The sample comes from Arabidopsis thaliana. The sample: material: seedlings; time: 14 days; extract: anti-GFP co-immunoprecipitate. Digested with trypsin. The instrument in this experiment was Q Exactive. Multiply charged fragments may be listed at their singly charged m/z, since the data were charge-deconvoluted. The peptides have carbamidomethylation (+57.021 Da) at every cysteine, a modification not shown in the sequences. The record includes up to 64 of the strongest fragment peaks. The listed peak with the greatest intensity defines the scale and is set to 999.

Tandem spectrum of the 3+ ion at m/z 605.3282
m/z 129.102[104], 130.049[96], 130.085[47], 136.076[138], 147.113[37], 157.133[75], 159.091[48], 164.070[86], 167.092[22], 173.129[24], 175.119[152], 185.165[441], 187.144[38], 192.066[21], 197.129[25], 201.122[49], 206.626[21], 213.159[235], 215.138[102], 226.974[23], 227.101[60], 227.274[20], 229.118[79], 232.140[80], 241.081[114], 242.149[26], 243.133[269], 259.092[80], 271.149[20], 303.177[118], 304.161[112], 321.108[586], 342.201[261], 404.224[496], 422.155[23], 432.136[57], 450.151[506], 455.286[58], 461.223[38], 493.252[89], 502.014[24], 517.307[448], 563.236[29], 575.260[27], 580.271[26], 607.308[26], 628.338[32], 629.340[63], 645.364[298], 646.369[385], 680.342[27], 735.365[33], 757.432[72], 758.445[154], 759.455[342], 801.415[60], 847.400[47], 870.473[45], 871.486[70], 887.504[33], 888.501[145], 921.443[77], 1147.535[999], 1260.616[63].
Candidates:
#1 VIIEVLPEWSTKDER (prob. 98%)
Mods: none | Molecular formula: C82H132N20O26 | Calculated monoisotopic mass: 1812.9622 Da | Precursor error: +0.3 ppm | Share of listed intensity explained: 31% | Cleavages seen: 8 of 14 | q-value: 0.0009 | Neutral mass: 1812.963 Da | Residues the ladder does not order: V1-I2, I3-E4, P7-E8, S10-D13
Annotated peaks: [(175.119, "y1"), (304.161, "y2"), (735.365, "y6"), (921.443, "y7"), (461.223, "y7++"), (1147.535, "y9"), (1260.616, "y10"), (680.342, "y11++"), (801.415, "y13++"), (213.159, "b2"), (455.286, "b4"), (185.165, "a2"), (342.201, "internal-IEV"), (159.091, "imm W")]